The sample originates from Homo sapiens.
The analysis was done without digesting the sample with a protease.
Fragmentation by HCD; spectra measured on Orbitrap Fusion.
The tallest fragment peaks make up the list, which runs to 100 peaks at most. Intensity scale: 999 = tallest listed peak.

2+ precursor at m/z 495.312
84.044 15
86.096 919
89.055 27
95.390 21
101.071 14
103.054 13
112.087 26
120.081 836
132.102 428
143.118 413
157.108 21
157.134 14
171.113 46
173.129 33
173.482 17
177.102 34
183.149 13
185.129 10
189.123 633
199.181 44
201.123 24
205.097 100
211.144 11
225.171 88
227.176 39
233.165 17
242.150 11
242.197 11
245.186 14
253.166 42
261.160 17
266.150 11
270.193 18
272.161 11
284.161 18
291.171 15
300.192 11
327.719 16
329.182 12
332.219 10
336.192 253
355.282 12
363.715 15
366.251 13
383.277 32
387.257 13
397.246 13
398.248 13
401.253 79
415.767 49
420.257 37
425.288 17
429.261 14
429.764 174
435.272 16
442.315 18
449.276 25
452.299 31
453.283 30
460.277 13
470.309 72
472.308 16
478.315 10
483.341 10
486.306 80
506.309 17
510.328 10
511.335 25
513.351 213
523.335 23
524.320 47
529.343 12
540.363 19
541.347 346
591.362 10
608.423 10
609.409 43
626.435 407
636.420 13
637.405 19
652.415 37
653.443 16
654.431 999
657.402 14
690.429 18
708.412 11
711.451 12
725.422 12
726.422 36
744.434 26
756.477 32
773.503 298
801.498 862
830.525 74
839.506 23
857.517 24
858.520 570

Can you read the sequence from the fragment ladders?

Neutral mass 988.609 Da (precursor m/z 495.312, 2+).

y ions, from the C-terminus, starting at water plus a proton (19.018):
y1 132.102: +113.084 = L/I
y2 189.123: +57.021 = G
y3 336.192: +147.069 = F
y4 449.276: +113.084 = L/I
The whole peptide (MH+) lies 540.34 above the last y ion, matching unidentified residues

b series (read from the N-terminus; start 1.007, a proton):
b2 270.193: +269.186 = possibly L/I + R (order not shown)
b3 383.277: +113.084 = L/I
b4 470.309: +87.032 = S
b5 541.347: +71.038 = A
b6 654.431: +113.084 = L/I
b7 801.498: +147.067 = F
b8 858.520: +57.022 = G
Last b ion to whole peptide (MH+, less water): 113.09 = L/I

Reading, N- to C-terminus: [269.186 Da]LSALFGL (unresolved stretches are given as masses). L is written for L/I.

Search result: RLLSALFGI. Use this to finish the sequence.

The gap of 269.186 is RL, calculated 269.185.
Peptide mass: 988.607 Da (calculated).

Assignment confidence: confident, 99%
Fragment matches: 654.431 b6, 86.096 imm L/I, 801.498 b7, 120.081 imm F, 189.123 y2, 858.520 b8, 132.102 y1, 626.435 a6, 541.347 b5, 773.503 a7, 336.192 y3, 513.351 a5, 429.764 b8^2, 205.097 FG internal, 486.306 precursor-H2O^2, 401.253 b7^2, 830.525 a8, 470.309 b4, 524.320 b5-NH3, 171.113 y2-H2O, 199.181 LL-CO internal, 253.166 b2-NH3, 227.176 LL internal, 177.102 FG-CO internal, 173.129 LS-CO internal, 383.277 b3, 452.299 b4-H2O, 453.283 b4-NH3, 112.087 imm R-NH3, 449.276 y4, 201.123 LS internal, 523.335 b5-H2O, 637.405 b6-NH3, 270.193 b2, 442.315 a4, 233.165 LF-CO internal, 261.160 LF internal, 327.719 b6^2, 157.134 AL-CO internal, 366.251 b3-NH3, 636.420 b6-H2O, 355.282 a3, 272.161 LSA internal, 242.197 a2, 185.129 AL internal